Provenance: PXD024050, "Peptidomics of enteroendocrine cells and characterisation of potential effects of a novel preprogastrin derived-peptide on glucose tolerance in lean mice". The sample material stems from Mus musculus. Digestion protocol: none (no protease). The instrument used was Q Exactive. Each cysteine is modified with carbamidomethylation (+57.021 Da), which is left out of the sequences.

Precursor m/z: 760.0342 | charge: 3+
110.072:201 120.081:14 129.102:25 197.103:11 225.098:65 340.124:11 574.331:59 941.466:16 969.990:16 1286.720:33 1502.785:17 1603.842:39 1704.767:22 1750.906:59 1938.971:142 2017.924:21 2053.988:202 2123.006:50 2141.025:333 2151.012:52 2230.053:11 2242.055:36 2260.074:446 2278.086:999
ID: HSDGMFTSELSRLQDSARLQ
Match probability: 90%
Share of listed intensity explained: 80%
Bond coverage: 9 of 19
Residues whose order the peaks leave open: S8-E9, L10-D15, S16-Q20
Peak labels: {"574.331": "y5", "1286.720": "y11", "1502.785": "y13", "1603.842": "y14", "1750.906": "y15", "941.466": "y16²⁺", "1938.971": "y17", "969.990": "y17²⁺", "2053.988": "y18", "2141.025": "y19", "225.098": "b2", "340.124": "b3", "1704.767": "b15", "2123.006": "y19-H2O", "197.103": "a2", "2278.086": "p", "110.072": "imm H", "120.081": "imm F"}